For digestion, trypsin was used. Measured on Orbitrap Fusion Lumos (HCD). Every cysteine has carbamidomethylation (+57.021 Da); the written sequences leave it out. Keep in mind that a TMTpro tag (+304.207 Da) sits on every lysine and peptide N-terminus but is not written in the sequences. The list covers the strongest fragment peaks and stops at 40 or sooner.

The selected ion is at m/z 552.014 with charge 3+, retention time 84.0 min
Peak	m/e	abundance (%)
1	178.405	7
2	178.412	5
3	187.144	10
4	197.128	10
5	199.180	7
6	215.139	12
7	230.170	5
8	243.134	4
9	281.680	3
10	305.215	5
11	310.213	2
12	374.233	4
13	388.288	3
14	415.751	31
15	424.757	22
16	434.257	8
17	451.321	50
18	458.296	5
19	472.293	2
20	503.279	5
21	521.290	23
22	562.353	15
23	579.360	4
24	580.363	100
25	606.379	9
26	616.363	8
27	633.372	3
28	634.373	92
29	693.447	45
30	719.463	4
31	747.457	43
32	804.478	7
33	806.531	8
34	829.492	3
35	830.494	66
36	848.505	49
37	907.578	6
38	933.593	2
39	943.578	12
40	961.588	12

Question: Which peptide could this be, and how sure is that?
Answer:
1) ESLITLIEK: 99%

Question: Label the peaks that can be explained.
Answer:
y2 580.363
b3 634.373
b5-H2O 830.494
y1 451.321
b5 848.505
y3 693.447
b4 747.457
b2 521.290
y2-H2O 562.353
b6-H2O 943.578
int(IT) 215.139
b6 961.588
int(IT-H2O) 197.128
int(IT-CO) 187.144
a3 606.379
b1 434.257
y4 806.531
b3-H2O 616.363
y5 907.578
b2-H2O 503.279
cleaved tag 305.215
int(IE) 243.134
a4 719.463
y2-H2O^2 281.680
a6 933.593

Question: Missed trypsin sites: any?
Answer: Zero missed sites.